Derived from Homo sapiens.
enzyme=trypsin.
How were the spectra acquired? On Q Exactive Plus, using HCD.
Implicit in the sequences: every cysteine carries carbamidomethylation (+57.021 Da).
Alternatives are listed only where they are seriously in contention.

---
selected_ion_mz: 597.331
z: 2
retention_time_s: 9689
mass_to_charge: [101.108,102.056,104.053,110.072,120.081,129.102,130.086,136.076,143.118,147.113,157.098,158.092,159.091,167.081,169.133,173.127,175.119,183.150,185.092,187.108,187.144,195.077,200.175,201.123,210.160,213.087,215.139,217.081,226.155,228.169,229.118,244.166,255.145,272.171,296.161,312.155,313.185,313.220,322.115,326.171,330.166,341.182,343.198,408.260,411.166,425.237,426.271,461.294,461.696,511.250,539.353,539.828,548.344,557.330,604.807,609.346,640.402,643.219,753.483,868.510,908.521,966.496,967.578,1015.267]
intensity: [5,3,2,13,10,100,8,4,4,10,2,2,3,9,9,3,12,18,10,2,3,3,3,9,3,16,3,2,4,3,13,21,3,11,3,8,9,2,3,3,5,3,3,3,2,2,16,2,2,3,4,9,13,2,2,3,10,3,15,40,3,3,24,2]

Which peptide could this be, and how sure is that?
KVDLTLLS[Phospho]PK (prob. 99%)

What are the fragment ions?
101.11 → a1
129.10 → y1-H2O
130.09 → y1-NH3
147.11 → y1
200.18 → a2
210.16 → b2-H2O
226.16 → y2-H2O
228.17 → b2
244.17 → y2
312.16 → internal DLT-H2O
313.19 → y3-H3PO4
326.17 → b3-NH3
330.17 → internal DLT
343.20 → b3
411.17 → y3
426.27 → y4-H3PO4
539.35 → y5-H3PO4
548.34 → p-H3PO4^2
557.33 → b5
640.40 → y6-H3PO4
753.48 → y7-H3PO4
868.51 → y8-H3PO4
966.50 → y8
967.58 → y9-H3PO4

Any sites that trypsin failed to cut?
1, C-terminal to K1.